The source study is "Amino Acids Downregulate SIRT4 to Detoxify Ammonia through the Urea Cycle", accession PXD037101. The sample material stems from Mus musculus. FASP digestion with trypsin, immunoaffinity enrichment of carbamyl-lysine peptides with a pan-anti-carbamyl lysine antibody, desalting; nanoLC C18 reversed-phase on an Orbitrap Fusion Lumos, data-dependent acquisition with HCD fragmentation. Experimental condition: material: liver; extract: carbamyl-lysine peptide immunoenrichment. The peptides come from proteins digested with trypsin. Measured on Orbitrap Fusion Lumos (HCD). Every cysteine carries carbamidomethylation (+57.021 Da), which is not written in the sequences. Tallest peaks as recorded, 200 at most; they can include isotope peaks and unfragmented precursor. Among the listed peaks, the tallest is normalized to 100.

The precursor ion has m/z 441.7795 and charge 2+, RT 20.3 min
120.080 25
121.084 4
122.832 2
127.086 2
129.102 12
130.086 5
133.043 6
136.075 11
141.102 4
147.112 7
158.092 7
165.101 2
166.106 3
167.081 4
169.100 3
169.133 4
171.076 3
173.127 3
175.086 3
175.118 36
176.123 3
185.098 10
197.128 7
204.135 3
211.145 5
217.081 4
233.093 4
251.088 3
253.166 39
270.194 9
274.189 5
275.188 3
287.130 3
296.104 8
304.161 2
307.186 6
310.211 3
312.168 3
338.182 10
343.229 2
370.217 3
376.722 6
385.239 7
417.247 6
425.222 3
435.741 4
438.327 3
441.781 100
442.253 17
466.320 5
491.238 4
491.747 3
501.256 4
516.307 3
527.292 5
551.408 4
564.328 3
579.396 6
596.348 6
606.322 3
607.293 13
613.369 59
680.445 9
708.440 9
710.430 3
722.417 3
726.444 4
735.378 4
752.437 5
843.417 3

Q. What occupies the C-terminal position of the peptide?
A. Arginine (R)

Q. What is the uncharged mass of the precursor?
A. Taking the proton mass 1.00728 off the m/z and then multiplying by 2 gives 881.544 Da.

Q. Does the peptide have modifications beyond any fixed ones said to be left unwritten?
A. No modification to report.

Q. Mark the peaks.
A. 175.118 y1 +R, 304.161 y2 +E, 417.247 y3 +I, 516.307 y4 +V, 613.369 y5 +P, 307.186 y5^2+, 385.239 y6^2+ +R, 270.194 b2 +IR, 466.320 b4 +PV, 579.396 b5 +I, 708.440 b6 +E, 158.092 y1-NH3, 287.130 y2-NH3, 596.348 y5-NH3, 752.437 y6-NH3, 376.722 y6-NH3^2+, 253.166 b2-NH3, 680.445 a6, 441.781 prec^2+, 169.133 int(PV-CO), 197.128 int(PV), 310.211 int(PVI), 176.123 y1 iso1

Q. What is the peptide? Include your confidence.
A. IRPVIER
Assignment confidence: very strong, 99%
Alternative assignments: none

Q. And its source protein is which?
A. NAD(P)H oxidoreductase RTN4IP1, mitochondrial (Rtn4ip1, Q924D0), residues 362 to 368.